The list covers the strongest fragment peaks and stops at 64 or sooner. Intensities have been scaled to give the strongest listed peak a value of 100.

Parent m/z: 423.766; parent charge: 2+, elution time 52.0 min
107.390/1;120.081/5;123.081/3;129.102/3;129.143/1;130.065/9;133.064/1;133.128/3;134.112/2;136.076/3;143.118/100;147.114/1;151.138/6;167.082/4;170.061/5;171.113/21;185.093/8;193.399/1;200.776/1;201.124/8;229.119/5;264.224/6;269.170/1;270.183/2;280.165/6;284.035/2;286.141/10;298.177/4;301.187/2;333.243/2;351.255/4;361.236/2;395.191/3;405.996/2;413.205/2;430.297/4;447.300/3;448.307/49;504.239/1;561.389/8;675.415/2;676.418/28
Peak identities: 151.138 y1 +K[+4.0251], 264.224 y2 +I, 351.255 y3 +S, 448.307 y4 +P, 561.389 y5 +I, 676.418 y6 +D, 171.113 b2 +GL, 286.141 b3 +D, 133.128 y1-H2O, 134.112 y1-NH3, 333.243 y3-H2O, 430.297 y4-H2O, 143.118 a2, 167.082 int. PS-H2O, 185.093 int. PS, 201.124 int. SI, 229.119 int. LD, 280.165 int. IPS-H2O, 298.177 int. IPS, 413.205 int. DIPS
Top candidate: GLDIPSIK[+4.0251] (confidence 0.99)
Calculated mass: 845.5160 Da
Explained intensity: 84%
Bond coverage: 6 of 7
Measured neutral mass: 845.517 Da
Order taken from the database: G1-L2

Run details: Taxon: Homo sapiens. Sample conditions: strain: HAP1; material: cells; dose: 5 µM; time: 4 hours; extract: diGly (ubiquitin remnant) peptide enrichment. The peptides result from digestion with trypsin. The peptide ions were fragmented by HCD; the mass spectrometer was Q Exactive Plus.